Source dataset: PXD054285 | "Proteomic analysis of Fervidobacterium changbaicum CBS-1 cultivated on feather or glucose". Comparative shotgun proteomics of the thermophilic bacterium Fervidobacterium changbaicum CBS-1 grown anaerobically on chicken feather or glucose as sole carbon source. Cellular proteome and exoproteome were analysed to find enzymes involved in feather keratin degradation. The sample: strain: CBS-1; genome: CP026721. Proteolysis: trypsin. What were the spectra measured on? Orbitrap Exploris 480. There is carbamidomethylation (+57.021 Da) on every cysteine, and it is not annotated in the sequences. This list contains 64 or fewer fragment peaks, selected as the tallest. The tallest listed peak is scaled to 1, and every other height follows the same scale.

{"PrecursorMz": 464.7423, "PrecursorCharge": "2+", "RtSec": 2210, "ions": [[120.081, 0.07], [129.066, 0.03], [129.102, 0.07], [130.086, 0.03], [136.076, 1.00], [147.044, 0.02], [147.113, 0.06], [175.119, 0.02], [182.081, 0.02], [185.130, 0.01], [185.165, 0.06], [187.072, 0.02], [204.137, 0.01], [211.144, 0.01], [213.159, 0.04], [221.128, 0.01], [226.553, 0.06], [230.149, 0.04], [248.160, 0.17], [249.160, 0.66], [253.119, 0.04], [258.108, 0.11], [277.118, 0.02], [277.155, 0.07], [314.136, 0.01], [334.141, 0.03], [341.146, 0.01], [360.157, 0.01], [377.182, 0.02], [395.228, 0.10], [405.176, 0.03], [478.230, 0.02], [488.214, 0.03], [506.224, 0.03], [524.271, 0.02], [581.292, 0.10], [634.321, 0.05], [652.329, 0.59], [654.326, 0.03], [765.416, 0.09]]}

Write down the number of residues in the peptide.
Residues: 8.

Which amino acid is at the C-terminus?
K, that is, lysine.

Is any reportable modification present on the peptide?
No, none to report.

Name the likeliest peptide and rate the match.
YIAGEFTK (0.99)

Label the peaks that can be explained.
136.076 -> imm(Y), 249.160 -> a2, 652.329 -> y6, 248.160 -> y2, 258.108 -> internal AGE, 395.228 -> y3, 581.292 -> y5, 765.416 -> y7, 120.081 -> imm(F), 129.102 -> y1-H2O, 277.155 -> b2, 147.113 -> y1, 634.321 -> y6-H2O, 230.149 -> y2-H2O, 129.066 -> internal AG, 405.176 -> internal AGEF, 130.086 -> y1-NH3, 334.141 -> internal GEF, 524.271 -> y4, 187.072 -> internal GE, 277.118 -> internal EF, 185.130 -> internal IA